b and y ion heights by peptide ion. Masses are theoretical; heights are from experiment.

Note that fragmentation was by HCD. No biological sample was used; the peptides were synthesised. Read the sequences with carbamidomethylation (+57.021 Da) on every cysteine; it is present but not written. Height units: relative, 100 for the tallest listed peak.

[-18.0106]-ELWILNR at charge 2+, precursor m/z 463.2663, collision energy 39
175.119	44	y(1)
225.123	9	b(2)
289.162	28	y(2)
402.246	100	y(3)
411.203	18	b(3)
515.330	70	y(4)
701.409	9	y(5)

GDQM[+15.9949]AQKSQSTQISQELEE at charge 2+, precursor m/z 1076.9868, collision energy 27
277.103	13	y(2)
301.114	10	b(3)
390.187	16	y(3)
448.150	15	b(4)
519.187	10	b(5)
519.230	11	y(4)
647.245	31	b(6)
653.788	14	b(12)++
710.330	20	b(13)++
734.320	42	y(6)
753.846	10	b(14)++
775.340	13	b(7)
817.876	14	b(15)++
847.404	12	y(7)
862.372	16	b(8)
882.397	62	b(16)++
938.939	25	b(17)++
975.463	13	y(8)
990.431	29	b(9)
1003.460	21	b(18)++
1076.511	100	y(9)
1077.463	71	b(10)
1163.543	6	y(10)
1178.511	18	b(11)
1306.569	30	b(12)
1378.633	5	y(12)
1419.653	62	b(13)
1506.728	22	y(13)
1634.744	13	b(15)

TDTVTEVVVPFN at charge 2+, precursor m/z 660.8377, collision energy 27
133.061	24	y(1)
217.082	3	b(2)
280.129	7	y(2)
377.182	100	y(3)
476.250	17	y(4)
647.288	7	b(6)
746.357	20	b(7)
845.425	23	b(8)
904.477	6	y(8)
944.494	9	b(9)
1003.546	4	y(9)

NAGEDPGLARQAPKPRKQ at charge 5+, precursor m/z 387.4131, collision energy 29
147.076	10	y(1)
186.087	19	b(2)
243.109	3	b(3)
264.666	6	y(4)++
275.171	2	y(2)
328.714	1	y(5)++
372.151	5	b(4)
377.240	8	y(6)++
393.907	27	y(10)+++
412.759	2	y(7)++
431.272	1	y(3)
431.602	32	y(11)+++
450.609	81	y(12)+++
482.960	100	y(13)+++
487.178	8	b(5)
521.302	9	y(14)+++
528.325	58	y(4)
554.839	2	y(9)++
564.316	1	y(15)+++
583.324	3	y(16)+++
590.357	10	y(10)++
646.899	4	y(11)++
656.420	4	y(5)
675.410	23	y(12)++
723.936	8	y(13)++
753.473	13	y(6)
781.450	1	y(14)++
824.510	1	y(7)

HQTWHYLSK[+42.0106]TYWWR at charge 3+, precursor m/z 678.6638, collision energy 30
175.119	13	y(1)
266.125	21	b(2)
345.659	100	b(5)++
361.198	14	y(2)
367.172	5	b(3)
427.191	78	b(6)++
483.733	22	b(7)++
491.251	4	y(6)++
527.249	8	b(8)++
534.767	3	y(7)++
547.278	23	y(3)
553.252	9	b(4)
591.309	1	y(8)++
612.301	6	b(9)++
662.825	8	b(10)++
690.311	42	b(5)
710.341	28	y(4)
741.370	14	y(10)++
744.357	2	b(11)++
811.389	48	y(5)
834.410	5	y(11)++
837.397	3	b(12)++
853.374	8	b(6)
884.933	11	y(12)++
948.963	13	y(13)++
966.458	5	b(7)
981.494	22	y(6)
1053.490	4	b(8)
1068.526	85	y(7)
1181.610	45	y(8)
1344.674	21	y(9)
1481.732	2	y(10)

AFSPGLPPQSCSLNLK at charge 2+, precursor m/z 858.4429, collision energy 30
147.113	3	y(1)
219.113	5	b(2)
306.145	5	b(3)
460.219	4	b(5)
523.769	4	y(9)++
572.295	60	y(10)++
573.303	13	b(6)
628.837	1	y(11)++
705.874	25	y(13)++
749.390	6	y(14)++
821.419	4	y(7)
949.477	2	y(8)
1046.530	12	y(9)
1143.583	100	y(10)
1313.688	4	y(12)
1410.741	5	y(13)

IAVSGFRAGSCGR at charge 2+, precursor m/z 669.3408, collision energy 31
175.119	54	y(1)
185.128	100	b(2)
232.140	10	y(2)
284.197	18	b(3)
371.229	10	b(4)
484.230	21	y(9)++
527.746	8	y(10)++
536.225	27	y(5)
577.280	14	y(11)++
607.262	53	y(6)
612.799	15	y(12)++
731.420	18	b(7)
802.457	8	b(8)
946.510	9	b(10)
1106.541	7	b(11)
1163.563	20	b(12)

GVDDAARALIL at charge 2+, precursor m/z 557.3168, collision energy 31
132.102	30	y(1)
157.097	31	b(2)
245.186	41	y(2)
272.124	11	b(3)
343.167	10	b(7)++
358.270	14	y(3)
378.685	21	b(8)++
387.151	4	b(4)
435.227	11	b(9)++
458.188	3	b(5)
491.769	1	b(10)++
529.225	2	b(6)
585.408	8	y(5)
656.445	21	y(6)
685.326	10	b(7)
727.482	16	y(7)
756.363	34	b(8)
842.509	19	y(8)
869.448	100	b(9)
957.536	56	y(9)
982.532	30	b(10)

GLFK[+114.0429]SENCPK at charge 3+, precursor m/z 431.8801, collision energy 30
147.113	7	y(1)
171.113	20	b(2)
244.166	33	y(2)
318.181	3	b(3)
404.196	12	y(3)
488.729	20	y(7)++
518.239	25	y(4)
525.737	1	b(8)++
560.319	2	b(4)
562.264	29	y(8)++
647.282	14	y(5)
734.314	100	y(6)
976.452	4	y(7)

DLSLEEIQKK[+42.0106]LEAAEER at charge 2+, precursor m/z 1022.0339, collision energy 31
175.119	19	y(1)
229.118	23	b(2)
304.162	34	y(2)
316.150	40	b(3)
429.234	9	b(4)
433.204	12	y(3)
504.241	17	y(4)
558.277	25	b(5)
575.278	41	y(5)
613.835	9	b(10)++
622.336	5	y(10)++
678.878	11	y(11)++
687.320	41	b(6)
704.321	40	y(6)
734.898	2	b(12)++
743.399	21	y(12)++
770.417	1	b(13)++
800.404	17	b(7)
807.920	16	y(13)++
817.405	65	y(7)
864.462	19	y(14)++
907.978	42	y(15)++
928.462	5	b(8)
964.520	22	y(16)++
987.511	99	y(8)
1056.557	1	b(9)
1115.605	75	y(9)
1226.663	32	b(10)
1243.664	100	y(10)
1339.747	8	b(11)
1356.748	46	y(11)
1468.789	8	b(12)
1485.791	34	y(12)
1539.826	2	b(13)
1614.833	27	y(13)
1727.917	2	y(14)
1739.906	1	b(15)
1814.949	2	y(15)
1868.949	2	b(16)

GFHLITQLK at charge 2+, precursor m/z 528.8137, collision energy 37
147.113	40	y(1)
205.097	3	b(2)
260.197	31	y(2)
335.190	2	b(6)++
342.156	100	b(3)
388.255	11	y(3)
399.219	1	b(7)++
426.769	49	y(7)++
455.240	40	b(4)
489.303	41	y(4)
500.303	2	y(8)++
568.324	18	b(5)
602.387	46	y(5)
669.372	8	b(6)
715.471	49	y(6)
797.430	7	b(7)
852.530	9	y(7)

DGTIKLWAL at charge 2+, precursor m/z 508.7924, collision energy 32
132.102	100	y(1)
173.056	8	b(2)
203.139	40	y(2)
274.103	25	b(3)
387.187	9	b(4)
389.218	6	y(3)
515.282	4	b(5)
628.366	26	b(6)
630.397	23	y(5)
743.481	17	y(6)
814.446	20	b(7)
885.483	30	b(8)

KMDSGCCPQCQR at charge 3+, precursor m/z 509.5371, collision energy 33
175.119	4	y(1)
303.178	6	y(2)
340.131	3	b(6)++
344.663	28	y(5)++
375.170	3	b(3)
424.679	5	y(6)++
462.202	4	b(4)
463.208	27	y(3)
519.223	16	b(5)
591.267	19	y(4)
679.254	29	b(6)
688.320	100	y(5)
839.284	16	b(7)
848.350	7	y(6)

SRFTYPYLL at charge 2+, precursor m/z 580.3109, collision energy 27
132.102	9	y(1)
245.186	22	y(2)
328.164	2	b(5)++
376.690	34	b(6)++
458.222	6	b(7)++
492.257	3	b(4)
505.302	6	y(4)
514.764	5	b(8)++
655.320	38	b(5)
752.373	1	b(6)
915.436	100	b(7)
1028.520	21	b(8)